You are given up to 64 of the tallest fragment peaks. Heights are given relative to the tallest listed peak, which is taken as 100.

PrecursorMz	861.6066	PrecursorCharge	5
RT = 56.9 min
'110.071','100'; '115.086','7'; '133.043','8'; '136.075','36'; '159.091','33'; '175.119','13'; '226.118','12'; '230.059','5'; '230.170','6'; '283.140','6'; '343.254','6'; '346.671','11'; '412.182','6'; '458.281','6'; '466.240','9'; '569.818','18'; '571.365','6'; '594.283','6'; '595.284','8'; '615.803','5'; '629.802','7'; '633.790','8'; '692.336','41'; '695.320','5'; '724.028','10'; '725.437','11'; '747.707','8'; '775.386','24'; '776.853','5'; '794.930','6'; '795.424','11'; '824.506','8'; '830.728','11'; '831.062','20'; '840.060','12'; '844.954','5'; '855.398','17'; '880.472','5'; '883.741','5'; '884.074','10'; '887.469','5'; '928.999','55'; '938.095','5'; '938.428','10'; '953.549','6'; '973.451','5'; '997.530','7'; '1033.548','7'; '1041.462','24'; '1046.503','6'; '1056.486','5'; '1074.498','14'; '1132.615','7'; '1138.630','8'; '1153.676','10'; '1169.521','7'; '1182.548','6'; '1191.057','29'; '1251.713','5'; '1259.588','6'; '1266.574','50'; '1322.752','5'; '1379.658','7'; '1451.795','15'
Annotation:
110.071  imm(H)
1266.574  y10
692.336  y5
136.075  imm(Y)
159.091  imm(W)
1191.057  b21(2+)
1041.462  y8
855.398  y6
1074.498  b10
175.119  y1
840.060  b22(3+)
226.118  internal PQ
346.671  y5(2+)
884.074  b23(3+)+i
938.428  b24(3+)+i
466.240  y3
633.790  y10(2+)
595.284  y4
133.043  a1
1169.521  y9
1379.658  y11
1259.588  b22(2+)
1182.548  b21-17(2+)
412.182  internal PQGE
1046.503  a10
283.140  internal PQG
1056.486  b10-18
973.451  b9
938.095  b24(3+)
883.741  b23(3+)
Candidates, best first:
- C[+57.0215]NSIRVEGGTWAVYERPNFSGHMYILPQGEYPEYQR	90%
Mass error: -0.9 ppm; Bonds covered: 15 of 35; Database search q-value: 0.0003; Protein's organism: Mus musculus; Precursor neutral mass: 4302.997 Da

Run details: The sample under study is from Mus musculus. The sample: strain: C57BL/6N; sex: male and female mixed in TMT set. Digestion was done with trypsin. Recorded with HCD fragmentation (instrument: Orbitrap Exploris 240).